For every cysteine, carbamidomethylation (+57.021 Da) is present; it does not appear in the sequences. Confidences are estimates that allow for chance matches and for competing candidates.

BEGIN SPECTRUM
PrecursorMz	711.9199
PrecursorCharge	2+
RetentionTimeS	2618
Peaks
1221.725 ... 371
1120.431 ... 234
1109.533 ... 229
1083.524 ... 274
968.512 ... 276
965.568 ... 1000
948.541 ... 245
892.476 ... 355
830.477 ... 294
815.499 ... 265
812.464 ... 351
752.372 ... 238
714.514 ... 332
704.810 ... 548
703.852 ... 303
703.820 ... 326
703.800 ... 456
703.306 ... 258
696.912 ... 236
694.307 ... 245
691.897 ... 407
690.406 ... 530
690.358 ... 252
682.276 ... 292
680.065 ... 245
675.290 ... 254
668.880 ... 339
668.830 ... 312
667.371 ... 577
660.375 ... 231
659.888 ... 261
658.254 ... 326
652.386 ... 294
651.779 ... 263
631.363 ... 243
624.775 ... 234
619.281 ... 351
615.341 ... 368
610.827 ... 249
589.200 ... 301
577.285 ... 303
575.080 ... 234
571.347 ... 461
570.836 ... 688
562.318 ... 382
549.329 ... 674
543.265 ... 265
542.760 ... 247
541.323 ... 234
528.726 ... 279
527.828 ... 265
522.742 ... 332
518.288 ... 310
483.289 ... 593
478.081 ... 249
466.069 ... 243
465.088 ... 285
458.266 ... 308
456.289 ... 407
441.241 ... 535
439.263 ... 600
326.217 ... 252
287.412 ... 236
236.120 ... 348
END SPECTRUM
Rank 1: STLRPPTTLPALR (likely)
Precursor neutral mass: 1421.825 Da
Peak labels: y9 at 965.568, y4-NH3 at 439.263, y9 2+ at 483.289, b4-NH3 at 441.241, y4 at 456.289, b4 at 458.266, y12-NH3 2+ at 659.888, y9-NH3 at 948.541

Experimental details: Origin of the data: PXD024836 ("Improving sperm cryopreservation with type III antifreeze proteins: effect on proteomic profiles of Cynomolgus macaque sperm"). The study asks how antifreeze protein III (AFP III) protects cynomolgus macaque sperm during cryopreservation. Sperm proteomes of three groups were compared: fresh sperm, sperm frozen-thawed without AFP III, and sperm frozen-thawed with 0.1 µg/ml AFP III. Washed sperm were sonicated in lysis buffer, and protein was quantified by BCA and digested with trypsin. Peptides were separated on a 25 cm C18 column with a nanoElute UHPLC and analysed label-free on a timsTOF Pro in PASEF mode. The digesting enzyme was trypsin. The mass spectrometer was timsTOF Pro.